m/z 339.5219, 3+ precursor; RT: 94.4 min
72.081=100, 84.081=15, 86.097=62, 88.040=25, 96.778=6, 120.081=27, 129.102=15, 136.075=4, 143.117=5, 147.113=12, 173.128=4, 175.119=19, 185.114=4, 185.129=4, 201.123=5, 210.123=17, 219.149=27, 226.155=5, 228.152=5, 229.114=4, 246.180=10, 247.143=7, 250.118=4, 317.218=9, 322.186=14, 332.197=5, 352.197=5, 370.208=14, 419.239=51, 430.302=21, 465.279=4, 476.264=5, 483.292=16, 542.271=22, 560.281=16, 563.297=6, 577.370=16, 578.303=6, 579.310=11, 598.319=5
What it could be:
#1 KPGSIDPFR - 99%
Mass error: -1.2 ppm | Share of listed intensity explained: 46% | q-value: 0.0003 | Observed mass: 1015.544 Da | Cleavage: one end was not made by the enzyme
Ions assigned: {"84.081": "K-NH3 immonium", "86.097": "L/I immonium", "88.040": "D immonium", "120.081": "F immonium", "175.119": "y1", "210.123": "y3++", "226.155": "b2", "322.186": "y2", "352.197": "b4-H2O", "370.208": "b4", "419.239": "y3", "465.279": "b5-H2O", "483.292": "b5", "598.319": "b6"}

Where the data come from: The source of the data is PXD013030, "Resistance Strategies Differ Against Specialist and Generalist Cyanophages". Recorded for this sample: organism: Synechococcus; treatment: cyanophage infection. The proteins underwent trypsin digestion. The peptide ions were fragmented by HCD; the mass spectrometer was Q Exactive.